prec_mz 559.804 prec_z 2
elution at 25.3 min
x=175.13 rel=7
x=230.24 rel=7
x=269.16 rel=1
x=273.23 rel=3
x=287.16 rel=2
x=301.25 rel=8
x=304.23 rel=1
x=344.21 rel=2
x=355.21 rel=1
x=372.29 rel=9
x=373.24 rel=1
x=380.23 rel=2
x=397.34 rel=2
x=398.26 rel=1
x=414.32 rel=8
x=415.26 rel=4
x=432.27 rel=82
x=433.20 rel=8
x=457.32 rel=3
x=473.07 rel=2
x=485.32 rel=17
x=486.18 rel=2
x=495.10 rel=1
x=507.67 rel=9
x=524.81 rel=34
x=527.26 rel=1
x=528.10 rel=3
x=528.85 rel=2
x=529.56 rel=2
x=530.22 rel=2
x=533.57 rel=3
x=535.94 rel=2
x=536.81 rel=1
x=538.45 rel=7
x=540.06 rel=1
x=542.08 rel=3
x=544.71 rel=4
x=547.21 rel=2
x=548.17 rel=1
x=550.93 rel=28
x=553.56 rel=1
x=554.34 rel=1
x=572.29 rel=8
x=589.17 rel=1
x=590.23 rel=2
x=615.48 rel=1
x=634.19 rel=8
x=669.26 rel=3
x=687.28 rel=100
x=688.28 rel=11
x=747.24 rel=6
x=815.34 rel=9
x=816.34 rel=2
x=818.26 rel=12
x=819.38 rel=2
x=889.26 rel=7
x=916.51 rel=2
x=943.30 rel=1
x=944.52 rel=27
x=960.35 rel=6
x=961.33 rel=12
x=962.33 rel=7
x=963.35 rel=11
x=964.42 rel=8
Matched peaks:
175.13: y1 +R
432.27: y3 +QE
547.21: y4 +D
634.19: y5 +S
747.24: y6 +I
818.26: y7 +A
301.25: b1 +(+229.16)-A
372.29: b2 +A
485.32: b3 +I
572.29: b4 +S
687.28: b5 +D
815.34: b6 +Q
944.52: b7 +E
414.32: y3-H2O
669.26: b5-H2O
273.23: a1
344.21: a2
457.32: a3
550.93: precursor-H2O^2
373.24: b2 M+1
433.20: y3 M+1
486.18: b3 M+1
548.17: y4 M+1
688.28: b5 M+1
816.34: b6 M+1
819.38: y7 M+1
Suggested sequence: (+229.16)-AAISDQER
Probability correct: 99%
Monoisotopic mass: 1117.5930 Da; Measured neutral mass: 1117.593 Da

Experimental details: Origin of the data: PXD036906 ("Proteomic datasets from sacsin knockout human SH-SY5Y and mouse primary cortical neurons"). Sample from Mus musculus. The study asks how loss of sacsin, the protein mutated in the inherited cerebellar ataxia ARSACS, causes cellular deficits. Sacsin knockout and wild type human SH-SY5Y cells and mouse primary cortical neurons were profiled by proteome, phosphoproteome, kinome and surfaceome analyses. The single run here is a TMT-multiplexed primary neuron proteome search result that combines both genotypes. Digestion was done with trypsin. Ions fragmented via CID. Expect fragment mass errors of up to 0.5 m/z.